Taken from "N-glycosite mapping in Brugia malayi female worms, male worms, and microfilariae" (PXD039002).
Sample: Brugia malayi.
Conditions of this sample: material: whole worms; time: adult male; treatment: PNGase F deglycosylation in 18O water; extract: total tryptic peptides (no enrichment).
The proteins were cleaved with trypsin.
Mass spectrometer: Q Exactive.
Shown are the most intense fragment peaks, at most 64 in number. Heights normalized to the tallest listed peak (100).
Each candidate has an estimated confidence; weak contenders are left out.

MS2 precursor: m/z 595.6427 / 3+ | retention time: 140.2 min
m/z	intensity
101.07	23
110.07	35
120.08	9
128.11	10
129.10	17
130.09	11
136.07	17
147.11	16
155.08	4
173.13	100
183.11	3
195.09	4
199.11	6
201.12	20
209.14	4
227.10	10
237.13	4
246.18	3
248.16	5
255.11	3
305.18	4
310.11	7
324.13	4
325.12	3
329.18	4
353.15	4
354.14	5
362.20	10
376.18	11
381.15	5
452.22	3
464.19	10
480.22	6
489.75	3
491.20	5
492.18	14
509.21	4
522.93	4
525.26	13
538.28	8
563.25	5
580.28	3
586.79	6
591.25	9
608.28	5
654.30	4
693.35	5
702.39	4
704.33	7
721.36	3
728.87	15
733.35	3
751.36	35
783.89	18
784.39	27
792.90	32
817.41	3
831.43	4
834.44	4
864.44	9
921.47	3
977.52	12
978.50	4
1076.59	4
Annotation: 101.07: imm(Q); 110.07: imm(H); 129.10: y1-H2O+; 130.09: y1-NH3+; 136.07: imm(Y); 147.11: y1+; 173.13: a2+; 183.11: b2-H2O+; 199.11: PE-CO internal; 201.12: b2+; 209.14: HV-CO internal; 227.10: PE internal; 237.13: HV internal; 248.16: y2+; 305.18: y3+; 310.11: GDH internal; 329.18: b3+; 362.20: y4+; 376.18: y7++; 381.15: AGDH internal; 525.26: y5+; 654.30: y6+; 693.35: y13++; 728.87: y14++; 733.35: y7-H2O+; 751.36: y7+; 783.89: y15-H2O++; 784.39: y15-NH3++; 792.90: y15++; 864.44: y8+; 921.47: b9+; 977.52: y9+; 1076.59: y10+
Possible peptides:
  TVQAGDHVLLPEYGGTK (99%)
Monoisotopic mass: 1783.9105 Da; Precursor error: -2.3 ppm; Cleavages seen: 13 of 16; From protein: 10 kDa heat shock protein, mitochondrial (Bm13879, A0A1I9GCQ5); Residues: 119-135; Peptide ends: one end was not made by the enzyme; Residues the ladder does not order: T1-V2, G5-H7